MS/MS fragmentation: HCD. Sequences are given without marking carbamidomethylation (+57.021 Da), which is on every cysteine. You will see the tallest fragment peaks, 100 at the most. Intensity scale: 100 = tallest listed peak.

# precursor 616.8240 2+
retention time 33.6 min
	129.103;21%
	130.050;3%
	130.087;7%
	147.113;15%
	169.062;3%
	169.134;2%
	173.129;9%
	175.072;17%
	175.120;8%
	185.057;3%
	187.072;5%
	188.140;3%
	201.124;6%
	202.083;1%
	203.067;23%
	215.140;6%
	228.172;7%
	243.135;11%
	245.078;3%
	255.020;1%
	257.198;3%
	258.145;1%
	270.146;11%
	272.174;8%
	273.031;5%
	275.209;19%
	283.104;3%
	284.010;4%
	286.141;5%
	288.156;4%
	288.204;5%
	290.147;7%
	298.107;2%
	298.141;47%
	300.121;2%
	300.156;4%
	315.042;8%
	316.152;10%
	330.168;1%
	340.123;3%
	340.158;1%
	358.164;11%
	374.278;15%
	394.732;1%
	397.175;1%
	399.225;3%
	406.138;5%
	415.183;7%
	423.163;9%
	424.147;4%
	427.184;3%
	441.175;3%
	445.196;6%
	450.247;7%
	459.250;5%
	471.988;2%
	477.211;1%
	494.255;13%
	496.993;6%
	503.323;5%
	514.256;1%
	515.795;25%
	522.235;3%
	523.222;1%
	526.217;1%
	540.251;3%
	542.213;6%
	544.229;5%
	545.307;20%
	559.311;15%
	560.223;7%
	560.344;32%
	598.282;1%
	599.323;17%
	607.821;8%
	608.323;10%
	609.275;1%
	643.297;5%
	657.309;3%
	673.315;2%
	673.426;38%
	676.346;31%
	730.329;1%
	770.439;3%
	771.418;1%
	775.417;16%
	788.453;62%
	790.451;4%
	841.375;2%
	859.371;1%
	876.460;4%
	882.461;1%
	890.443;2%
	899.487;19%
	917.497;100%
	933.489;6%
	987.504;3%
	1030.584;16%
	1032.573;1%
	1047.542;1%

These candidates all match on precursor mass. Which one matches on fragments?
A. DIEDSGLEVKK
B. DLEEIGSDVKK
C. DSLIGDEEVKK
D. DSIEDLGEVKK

The answer is D.

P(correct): 0.99
Peak labels:
129.10 → y1-H2O
130.09 → y1-NH3
147.11 → y1
169.06 → internal GE-H2O
173.13 → internal SI-CO
175.07 → a2
185.06 → b2-H2O
187.07 → internal GE
201.12 → internal SI
203.07 → b2
215.14 → internal IE-CO
228.17 → internal VK
243.14 → internal IE
245.08 → internal ED
257.20 → y2-H2O
275.21 → y2
286.14 → internal DLG
288.16 → a3
298.14 → b3-H2O
300.16 → internal LGE
316.15 → b3
330.17 → internal SIE
358.16 → internal IED
374.28 → y3
394.73 → y7(2+)
399.23 → internal LGEV
415.18 → internal EDLG
427.18 → b4-H2O
445.20 → b4
450.25 → y8-H2O(2+)
459.25 → y8(2+)
503.32 → y4
515.80 → y9(2+)
542.21 → b5-H2O
559.31 → y10(2+)
560.22 → b5
560.34 → y5
607.82 → prec-H2O(2+)
608.32 → prec-H2O(2+) 13C
673.43 → y6
730.33 → b7
770.44 → y7-H2O
788.45 → y7
859.37 → b8
899.49 → y8-H2O
917.50 → y8
1030.58 → y9